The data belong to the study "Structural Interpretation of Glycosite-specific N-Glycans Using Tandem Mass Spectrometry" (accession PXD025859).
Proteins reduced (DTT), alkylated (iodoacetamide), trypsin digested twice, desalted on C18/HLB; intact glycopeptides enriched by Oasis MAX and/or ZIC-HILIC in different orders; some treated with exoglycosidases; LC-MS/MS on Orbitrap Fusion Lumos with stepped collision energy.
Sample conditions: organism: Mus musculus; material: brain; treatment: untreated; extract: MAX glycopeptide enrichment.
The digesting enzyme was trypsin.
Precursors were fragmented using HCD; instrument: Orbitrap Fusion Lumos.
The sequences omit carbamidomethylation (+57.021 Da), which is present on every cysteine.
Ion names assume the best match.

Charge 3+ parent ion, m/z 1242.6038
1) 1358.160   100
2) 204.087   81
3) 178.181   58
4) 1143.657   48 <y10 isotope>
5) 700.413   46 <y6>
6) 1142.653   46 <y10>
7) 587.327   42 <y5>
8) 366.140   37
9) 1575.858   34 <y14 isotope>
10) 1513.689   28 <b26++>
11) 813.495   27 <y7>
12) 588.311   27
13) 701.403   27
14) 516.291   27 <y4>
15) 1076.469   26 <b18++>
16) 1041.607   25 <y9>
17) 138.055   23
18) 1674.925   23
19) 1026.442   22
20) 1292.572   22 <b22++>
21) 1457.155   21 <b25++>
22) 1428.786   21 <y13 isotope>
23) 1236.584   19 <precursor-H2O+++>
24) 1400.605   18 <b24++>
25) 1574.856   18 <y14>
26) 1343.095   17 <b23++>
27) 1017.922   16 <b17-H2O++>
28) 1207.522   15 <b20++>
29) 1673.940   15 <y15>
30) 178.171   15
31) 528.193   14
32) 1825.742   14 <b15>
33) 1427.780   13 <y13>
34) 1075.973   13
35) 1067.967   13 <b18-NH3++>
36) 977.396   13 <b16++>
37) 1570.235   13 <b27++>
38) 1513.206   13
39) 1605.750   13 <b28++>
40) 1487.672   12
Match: EIYCHMTCATDTN[Deamidated]NIQVVFDAVTDIIIANNLR
Match probability: 30%
Could also be: EIYCHMTCATDTNN[Deamidated]IQVVFDAVTDIIIANNLR, 25%; EIYCHMTCATDTNNIQVVFDAVTDIIIANNLR picked at isotope +1, 15%; EIYCHMTCATDTNNIQ[Deamidated]VVFDAVTDIIIANNLR, 10%